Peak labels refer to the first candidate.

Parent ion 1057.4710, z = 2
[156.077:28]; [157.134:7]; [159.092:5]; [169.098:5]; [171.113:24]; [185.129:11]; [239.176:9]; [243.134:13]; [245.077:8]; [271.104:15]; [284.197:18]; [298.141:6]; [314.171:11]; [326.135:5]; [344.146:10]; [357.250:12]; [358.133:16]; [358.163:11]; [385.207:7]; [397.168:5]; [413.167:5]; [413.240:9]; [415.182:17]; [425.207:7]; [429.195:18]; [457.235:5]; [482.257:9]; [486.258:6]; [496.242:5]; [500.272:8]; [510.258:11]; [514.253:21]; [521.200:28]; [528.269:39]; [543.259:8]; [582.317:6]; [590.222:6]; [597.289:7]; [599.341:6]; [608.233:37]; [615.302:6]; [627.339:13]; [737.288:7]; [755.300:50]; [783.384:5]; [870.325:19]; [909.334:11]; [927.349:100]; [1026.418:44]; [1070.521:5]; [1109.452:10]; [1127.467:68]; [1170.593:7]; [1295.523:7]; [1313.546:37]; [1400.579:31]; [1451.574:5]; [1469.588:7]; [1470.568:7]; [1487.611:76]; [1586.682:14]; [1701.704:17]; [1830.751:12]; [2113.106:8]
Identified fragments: 156.077 y1; 157.134 AI-CO internal; 159.092 immonium W; 171.113 b2; 185.129 AI internal; 243.134 IE internal; 245.077 ED internal; 271.104 y2; 284.197 b3; 314.171 AIE internal; 326.135 EDV-H2O internal; 344.146 EDV internal; 358.133 y3; 358.163 IED internal; 413.240 b4; 500.272 a5; 510.258 b5-H2O; 521.200 y4; 528.269 b5; 590.222 y5-H2O; 599.341 a6; 608.233 y5; 627.339 b6; 737.288 y6-H2O; 755.300 y6; 783.384 b8-H2O; 870.325 y7; 909.334 y8-H2O; 927.349 y8; 1026.418 y9; 1070.521 b10-H2O; 1109.452 y10-H2O; 1127.467 y10; 1313.546 y11; 1400.579 y12; 1469.588 y13-H2O; 1487.611 y13; 1586.682 y14; 1701.704 y15; 1830.751 y16
What it could be:
1. VAIEDVSSWTVGDFSYSDH (firm)
Modified residues: none; Molecular formula: C94H132N22O34; Error: -0.1 ppm; Intensity explained: 81%; Backbone bonds with an ion: 17 of 18; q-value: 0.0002; Source protein: DNA-binding protein (SRIMR7_01325, A0ABY3YS66); Organism: Streptomyces rimosus; Observed mass: 2112.927 Da; Order taken from the database: V1-A2

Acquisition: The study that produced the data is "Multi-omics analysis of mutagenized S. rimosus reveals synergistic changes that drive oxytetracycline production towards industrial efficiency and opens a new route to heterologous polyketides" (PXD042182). Organism of origin: Streptomyces rimosus subsp. rimosus. The sample: material: cells. Proteolytic enzyme: trypsin. The instrument used was Q Exactive HF. The peak lists were processed by MaxQuant, which moves fragments of known charge to their 1+ m/z.